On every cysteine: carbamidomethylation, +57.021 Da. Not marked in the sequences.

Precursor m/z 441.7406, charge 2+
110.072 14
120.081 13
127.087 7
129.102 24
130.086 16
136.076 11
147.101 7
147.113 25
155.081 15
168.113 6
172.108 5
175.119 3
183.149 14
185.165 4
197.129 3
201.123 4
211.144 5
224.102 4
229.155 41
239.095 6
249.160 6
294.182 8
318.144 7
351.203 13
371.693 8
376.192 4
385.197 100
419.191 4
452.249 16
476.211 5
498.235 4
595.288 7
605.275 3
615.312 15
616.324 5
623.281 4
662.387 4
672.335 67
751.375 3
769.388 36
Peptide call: LPGYTGFK
Estimated probability: 99%
Modifications: none
Theoretical neutral mass: 881.4647 Da
Error: +2.2 ppm
Intensity explained: 75%
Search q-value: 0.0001
From protein: Flagellar associated protein (CHLRE_03g199500v5, A0A2K3DZI2)
Position in protein: 366-373
Protein's organism: Chlamydomonas reinhardtii
Fragment annotation:
F immonium 120.081
int. PG-CO 127.087
y1-H2O 129.102
y1-NH3 130.086
Y immonium 136.076
y1 147.113
int. PG 155.081
a2 183.149
b2 211.144
y2 294.182
int. PGY 318.144
y3 351.203
y7-H2O^2 376.192
y7^2 385.197
int. PGYT 419.191
y4 452.249
int. PGYTG 476.211
y5 615.312
int. PGYTGF 623.281
y6 672.335
y7-H2O 751.375
y7 769.388

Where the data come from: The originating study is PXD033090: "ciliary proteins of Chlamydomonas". Source organism: Chlamydomonas reinhardtii. Conditions of this sample: strain: 21gr (CC-1690, mt+); genotype: wild type; material: cilia. Digestion protease: trypsin. The fragmentation method was HCD, and the measurements were made on Q Exactive HF.